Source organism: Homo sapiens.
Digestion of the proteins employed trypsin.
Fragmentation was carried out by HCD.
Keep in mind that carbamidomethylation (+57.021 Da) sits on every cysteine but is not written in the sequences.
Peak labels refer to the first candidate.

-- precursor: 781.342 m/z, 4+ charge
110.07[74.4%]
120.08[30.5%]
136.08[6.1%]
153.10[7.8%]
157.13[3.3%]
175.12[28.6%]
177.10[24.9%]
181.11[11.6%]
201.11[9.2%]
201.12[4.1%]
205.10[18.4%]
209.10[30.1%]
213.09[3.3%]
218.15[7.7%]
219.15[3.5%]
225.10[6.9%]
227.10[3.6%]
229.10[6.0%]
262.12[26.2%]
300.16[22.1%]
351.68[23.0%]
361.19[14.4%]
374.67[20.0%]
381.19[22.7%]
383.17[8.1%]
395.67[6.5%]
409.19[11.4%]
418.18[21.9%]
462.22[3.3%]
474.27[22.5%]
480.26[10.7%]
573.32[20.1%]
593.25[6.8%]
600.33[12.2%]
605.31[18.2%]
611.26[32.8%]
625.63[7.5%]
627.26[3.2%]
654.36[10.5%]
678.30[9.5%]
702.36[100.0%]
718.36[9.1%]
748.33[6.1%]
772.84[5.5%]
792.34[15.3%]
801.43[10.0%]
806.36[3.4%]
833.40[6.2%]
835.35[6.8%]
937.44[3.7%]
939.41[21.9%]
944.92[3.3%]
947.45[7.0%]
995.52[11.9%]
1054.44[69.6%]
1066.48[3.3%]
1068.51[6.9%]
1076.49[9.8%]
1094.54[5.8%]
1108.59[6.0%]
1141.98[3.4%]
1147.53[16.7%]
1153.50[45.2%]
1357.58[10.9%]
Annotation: y1 +R = 175.12; y3 +AD = 361.19; y4 +L = 474.27; y5 +M = 605.31; y6 +P = 702.36; y6++ = 351.68; y7 +V = 801.43; y9 +GH = 995.52; y10 +L = 1108.59; b7++ = 395.67; y18-NH3++ = 1066.48; internal-LAD = 300.16; Imm-H = 110.07
Peptide: (+42.01)-HASSPMHSPEPDCCHELLGHVPMLADR
Assignment confidence: 0.90
PTMs: acetylation on the N-terminus
Monoisotopic mass: 3121.3627 Da
Backbone bonds with an ion: 9 of 26
Observed mass: 3121.339 Da
Residues whose order the peaks leave open: H1-H7, S8-L17, G19-H20, A25-D26